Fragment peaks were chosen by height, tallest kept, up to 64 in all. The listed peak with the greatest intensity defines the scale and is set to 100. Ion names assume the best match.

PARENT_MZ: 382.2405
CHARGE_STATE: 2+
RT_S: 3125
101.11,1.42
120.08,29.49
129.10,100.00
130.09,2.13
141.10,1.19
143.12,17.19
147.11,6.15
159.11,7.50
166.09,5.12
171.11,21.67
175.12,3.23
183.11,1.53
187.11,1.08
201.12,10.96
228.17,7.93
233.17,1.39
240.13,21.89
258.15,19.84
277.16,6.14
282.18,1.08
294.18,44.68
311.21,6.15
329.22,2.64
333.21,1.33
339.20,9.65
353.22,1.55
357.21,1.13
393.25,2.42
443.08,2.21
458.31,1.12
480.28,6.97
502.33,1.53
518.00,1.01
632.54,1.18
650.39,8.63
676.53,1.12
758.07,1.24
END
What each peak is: 294.18 [y2], 120.08 [Imm-F], 240.13 [internal GLS-H2O], 171.11 [b2], 258.15 [internal GLS], 143.12 [a2], 650.39 [y6], 480.28 [y4], 277.16 [y2-NH3], 166.09 [y1], 393.25 [y3], 353.22 [b4-H2O], 101.11 [Imm-K], 357.21 [internal GLSV]
Suggested sequence: LGLSVKF (0.99)
Chemical formula: C37H62N8O9
Precursor error: +3.2 ppm
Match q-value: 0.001

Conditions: The sample: material: cell pellet. Peptides were generated by digestion with trypsin. For these measurements the instrument was Q Exactive.